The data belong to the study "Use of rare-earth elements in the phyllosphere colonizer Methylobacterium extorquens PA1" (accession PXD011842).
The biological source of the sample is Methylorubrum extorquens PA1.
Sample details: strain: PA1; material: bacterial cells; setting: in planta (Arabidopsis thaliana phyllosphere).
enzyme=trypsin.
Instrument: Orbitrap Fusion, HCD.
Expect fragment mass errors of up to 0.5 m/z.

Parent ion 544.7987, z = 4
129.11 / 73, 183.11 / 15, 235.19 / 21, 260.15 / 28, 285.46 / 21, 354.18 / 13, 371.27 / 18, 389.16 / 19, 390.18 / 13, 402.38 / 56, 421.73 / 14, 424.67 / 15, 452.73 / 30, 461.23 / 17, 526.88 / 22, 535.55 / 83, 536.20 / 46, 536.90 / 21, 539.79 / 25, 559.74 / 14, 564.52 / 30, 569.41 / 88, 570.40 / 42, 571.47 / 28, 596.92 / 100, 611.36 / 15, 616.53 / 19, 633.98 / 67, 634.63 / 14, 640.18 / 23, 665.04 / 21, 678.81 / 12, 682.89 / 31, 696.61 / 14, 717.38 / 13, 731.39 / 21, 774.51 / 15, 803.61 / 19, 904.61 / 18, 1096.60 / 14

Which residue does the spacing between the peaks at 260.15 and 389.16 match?
Here the gap is 129.01, a match for glutamate (E) with its residue mass of 129.04.

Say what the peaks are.
ion	m/z
y3	371.27
y5	569.41
y5^2	285.46
y7	803.61
y7^2	402.38
y8	904.61
y8^2	452.73
y10^2	559.74
y11^2	616.53
y12^2	665.04
y16^3	564.52
y17^3	596.92
b2	260.15
b3	389.16
b8^2	424.67
b15^3	536.90
b6 or y18^3	640.18
y5+i	570.40

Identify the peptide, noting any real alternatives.
MKEPGPAHPITITPHPTPVR 0.99

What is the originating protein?
DUF427 domain-containing protein (KEC54_01300, A0AAX3WI36), residues 1 to 20; it is shared, with other genes numbering 1.